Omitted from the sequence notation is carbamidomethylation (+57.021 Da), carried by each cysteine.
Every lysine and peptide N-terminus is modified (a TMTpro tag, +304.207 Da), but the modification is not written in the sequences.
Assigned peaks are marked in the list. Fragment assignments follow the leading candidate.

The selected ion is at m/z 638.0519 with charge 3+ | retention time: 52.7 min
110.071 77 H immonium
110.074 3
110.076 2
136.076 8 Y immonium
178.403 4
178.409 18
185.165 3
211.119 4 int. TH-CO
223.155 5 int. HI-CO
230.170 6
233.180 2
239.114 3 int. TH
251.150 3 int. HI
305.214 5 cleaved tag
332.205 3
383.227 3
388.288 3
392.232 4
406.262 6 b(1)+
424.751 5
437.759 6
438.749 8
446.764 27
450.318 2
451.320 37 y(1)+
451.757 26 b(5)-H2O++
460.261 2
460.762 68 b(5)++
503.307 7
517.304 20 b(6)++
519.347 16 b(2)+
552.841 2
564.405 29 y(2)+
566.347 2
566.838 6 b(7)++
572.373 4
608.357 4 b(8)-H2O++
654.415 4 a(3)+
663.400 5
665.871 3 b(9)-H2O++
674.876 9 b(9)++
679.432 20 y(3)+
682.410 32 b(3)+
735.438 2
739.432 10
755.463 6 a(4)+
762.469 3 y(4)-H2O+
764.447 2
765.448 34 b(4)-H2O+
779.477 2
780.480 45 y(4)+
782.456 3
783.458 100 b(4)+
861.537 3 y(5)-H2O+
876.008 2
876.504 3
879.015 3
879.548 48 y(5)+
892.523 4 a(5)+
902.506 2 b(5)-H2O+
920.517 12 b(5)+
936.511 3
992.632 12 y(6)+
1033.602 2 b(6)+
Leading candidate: TLYTHIVTDIK
Match confidence: very strong
PTMs: only the fixed ones | Molecular formula: C76[13C]14H148N16[15N]4O24 | Monoisotopic mass: 1911.1326 Da | Explained intensity: 81% | Bond coverage: 10 of 10 | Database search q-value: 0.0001 | Source protein: Protein SDA1 homolog (SDAD1, Q9NVU7) | Precursor neutral mass: 1911.134 Da | Order taken from the database: none

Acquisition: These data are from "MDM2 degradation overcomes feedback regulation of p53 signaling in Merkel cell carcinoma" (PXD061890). The sample comes from Homo sapiens. Enzyme: trypsin. Note that the data were acquired on Orbitrap Fusion Lumos with HCD fragmentation.